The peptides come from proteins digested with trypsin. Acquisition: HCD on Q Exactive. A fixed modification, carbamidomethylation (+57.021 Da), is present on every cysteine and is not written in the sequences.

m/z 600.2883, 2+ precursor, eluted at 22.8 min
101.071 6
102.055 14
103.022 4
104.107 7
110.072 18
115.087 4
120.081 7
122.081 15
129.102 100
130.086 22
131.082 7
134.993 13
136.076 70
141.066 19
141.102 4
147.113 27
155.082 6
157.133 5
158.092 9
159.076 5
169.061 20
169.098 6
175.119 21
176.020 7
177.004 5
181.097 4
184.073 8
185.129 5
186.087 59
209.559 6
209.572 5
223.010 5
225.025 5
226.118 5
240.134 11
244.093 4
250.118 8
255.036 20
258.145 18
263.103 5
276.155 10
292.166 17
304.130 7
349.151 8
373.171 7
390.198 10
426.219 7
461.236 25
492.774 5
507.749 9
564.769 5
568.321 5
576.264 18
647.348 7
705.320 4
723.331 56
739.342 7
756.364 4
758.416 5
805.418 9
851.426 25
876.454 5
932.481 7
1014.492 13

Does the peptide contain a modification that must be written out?
None to report.

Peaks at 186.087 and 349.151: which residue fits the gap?
The step is 163.064; tyrosine (Y) has residue mass 163.063 and matches it.

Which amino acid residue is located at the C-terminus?
Lysine (K).

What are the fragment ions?
m/z 147.113: y1 +K
m/z 276.155: y2 +E
m/z 390.198: y3 +N
m/z 461.236: y4 +A
m/z 576.264: y5 +D
m/z 723.331: y6 +F
m/z 851.426: y7 +K
m/z 426.219: y7^2
m/z 1014.492: y8 +Y
m/z 507.749: y8^2
m/z 564.769: y9^2 +N
m/z 186.087: b2 +AN
m/z 349.151: b3 +Y
m/z 739.342: b6 +KFD
m/z 129.102: y1-18
m/z 130.086: y1-17
m/z 258.145: y2-18
m/z 373.171: y3-17
m/z 705.320: y6-18
m/z 169.061: b2-17
m/z 158.092: a2
m/z 244.093: int. NE
m/z 263.103: int. FD
m/z 292.166: int. YK
m/z 102.055: imm E
m/z 120.081: imm F
m/z 136.076: imm Y

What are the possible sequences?
ANYKFDANEK
Probability correct: 0.99

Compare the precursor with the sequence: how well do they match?
That is an error of +0.2 ppm, since the calculated m/z is 600.2882.

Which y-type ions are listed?
y1, y2, y3, y4, y5, y6, y7, y8 and y9.

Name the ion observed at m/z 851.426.
It is y7 at m/z 851.426: the last 7 residues (KFDANEK), charge 1+.